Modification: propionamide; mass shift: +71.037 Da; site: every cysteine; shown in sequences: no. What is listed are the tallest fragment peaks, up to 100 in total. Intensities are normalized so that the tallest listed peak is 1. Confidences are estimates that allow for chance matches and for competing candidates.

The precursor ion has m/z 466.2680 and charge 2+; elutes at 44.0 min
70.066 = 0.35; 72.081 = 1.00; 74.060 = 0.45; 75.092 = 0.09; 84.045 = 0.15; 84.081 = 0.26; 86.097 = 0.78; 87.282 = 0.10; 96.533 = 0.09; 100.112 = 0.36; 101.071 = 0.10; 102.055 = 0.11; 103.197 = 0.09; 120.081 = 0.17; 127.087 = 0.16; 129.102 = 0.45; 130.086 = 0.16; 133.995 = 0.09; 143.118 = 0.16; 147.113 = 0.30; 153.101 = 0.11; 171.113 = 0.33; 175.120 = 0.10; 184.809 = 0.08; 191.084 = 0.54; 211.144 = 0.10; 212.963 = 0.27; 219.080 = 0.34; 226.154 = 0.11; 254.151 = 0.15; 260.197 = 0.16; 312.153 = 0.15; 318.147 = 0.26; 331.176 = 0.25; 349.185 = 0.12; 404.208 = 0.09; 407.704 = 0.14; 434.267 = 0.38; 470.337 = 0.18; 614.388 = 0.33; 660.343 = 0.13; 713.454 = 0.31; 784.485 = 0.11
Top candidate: M(ox)AVGSPLLK, secure, 99%
Mods: oxidation on M1; Formula: C41H74N10O12S; Cleavages seen: 6 of 8; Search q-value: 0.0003; Protein: Large ribosomal subunit protein mL66 (MRPS18A, P82919); Position in protein: 174-182; Species: Bos taurus
Peak labels: 70.066 (Imm-P) | 72.081 (Imm-V) | 84.081 (Imm-K-NH3) | 86.097 (Imm-L/I) | 129.102 (y1-H2O) | 130.086 (y1-NH3) | 143.118 (internal-AV-CO) | 147.113 (y1) | 171.113 (internal-AV) | 191.084 (a2) | 211.144 (internal-PL) | 219.080 (b2) | 254.151 (b3-CH4SO) | 260.197 (y2) | 318.147 (b3) | 434.267 (precursor-CH4SO++) | 470.337 (y4) | 614.388 (y6) | 713.454 (y7) | 784.485 (y8)

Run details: The origin of the sample is Bos taurus. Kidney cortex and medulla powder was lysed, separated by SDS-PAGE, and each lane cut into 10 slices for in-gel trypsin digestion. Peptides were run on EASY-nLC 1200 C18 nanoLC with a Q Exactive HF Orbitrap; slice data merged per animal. Recorded for this sample: strain: German Holstein; material: kidney cortex and medulla; medium: total mixed ration, 15% crude protein. The proteins had been digested by trypsin. The spectra were recorded on Q Exactive HF.